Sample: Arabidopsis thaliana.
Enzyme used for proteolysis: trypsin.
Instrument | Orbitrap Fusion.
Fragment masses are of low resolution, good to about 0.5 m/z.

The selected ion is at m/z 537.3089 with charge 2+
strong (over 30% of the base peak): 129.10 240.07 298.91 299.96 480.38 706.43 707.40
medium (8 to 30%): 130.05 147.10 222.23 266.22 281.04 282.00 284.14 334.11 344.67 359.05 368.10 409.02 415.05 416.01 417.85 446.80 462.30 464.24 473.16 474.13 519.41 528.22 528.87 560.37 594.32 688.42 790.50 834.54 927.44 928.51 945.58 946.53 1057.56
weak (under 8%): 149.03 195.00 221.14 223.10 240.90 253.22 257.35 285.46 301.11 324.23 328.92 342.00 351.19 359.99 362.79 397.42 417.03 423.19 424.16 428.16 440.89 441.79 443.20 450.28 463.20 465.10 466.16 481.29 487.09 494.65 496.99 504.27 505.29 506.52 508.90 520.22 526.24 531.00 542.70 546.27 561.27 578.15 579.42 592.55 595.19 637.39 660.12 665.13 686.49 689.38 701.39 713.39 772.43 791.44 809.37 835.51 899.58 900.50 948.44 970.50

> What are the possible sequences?
[Gln->pyro-Glu]-QKKPEPVHK
Match confidence: 0.99

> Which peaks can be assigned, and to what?
706.43 (y6+); 129.10 (y1-H2O+); 707.40 (y6+ isotope); 480.38 (y4+); 240.07 (b2+); 790.50 (b7+); 284.14 (y2+); 945.58 (y8-NH3+); 417.85 (y7++); 368.10 (b3+); 927.44 (b8+); 266.22 (y2-H2O+); 594.32 (b5+); 688.42 (y6-H2O+); 928.51 (b8+ isotope); 834.54 (y7+); 147.10 (y1+); 222.23 (b2-H2O+); 946.53 (y8-NH3+ isotope); 528.22 (p-H2O++); 791.44 (b7+ isotope); 481.29 (y4+ isotope); 772.43 (b7-H2O+); 835.51 (y7+ isotope); 595.19 (b5+ isotope); 351.19 (b3-NH3+)

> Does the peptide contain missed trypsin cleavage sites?
missed=1; after K2.